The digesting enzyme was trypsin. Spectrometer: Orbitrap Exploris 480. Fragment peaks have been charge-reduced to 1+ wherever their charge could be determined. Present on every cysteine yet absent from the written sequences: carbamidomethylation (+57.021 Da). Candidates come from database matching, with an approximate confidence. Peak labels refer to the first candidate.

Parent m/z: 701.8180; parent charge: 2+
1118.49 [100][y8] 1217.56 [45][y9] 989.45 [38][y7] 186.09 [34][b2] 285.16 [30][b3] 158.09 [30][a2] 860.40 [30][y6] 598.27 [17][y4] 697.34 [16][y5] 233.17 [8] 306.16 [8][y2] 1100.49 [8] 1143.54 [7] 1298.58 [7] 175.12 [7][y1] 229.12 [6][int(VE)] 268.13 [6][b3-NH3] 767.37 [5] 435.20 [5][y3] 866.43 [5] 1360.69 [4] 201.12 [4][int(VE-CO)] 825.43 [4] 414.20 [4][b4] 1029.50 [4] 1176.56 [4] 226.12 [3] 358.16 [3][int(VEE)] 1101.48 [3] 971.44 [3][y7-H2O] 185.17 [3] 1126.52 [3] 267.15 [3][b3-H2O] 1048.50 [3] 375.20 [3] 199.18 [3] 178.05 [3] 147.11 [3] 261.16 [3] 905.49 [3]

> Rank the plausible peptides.
#1 NAVEEYVYEMR - 99%

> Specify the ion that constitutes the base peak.
Assignment for m/z 1118.49: y8, i.e. the last 8 residues (EEYVYEMR), charge 1+.

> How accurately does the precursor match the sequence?
The theoretical m/z is 701.8190, which gives an error of -1.4 ppm.

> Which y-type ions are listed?
y1, y2, y3, y4, y5, y6, y7, y8 and y9.

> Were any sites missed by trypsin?
The peptide contains none.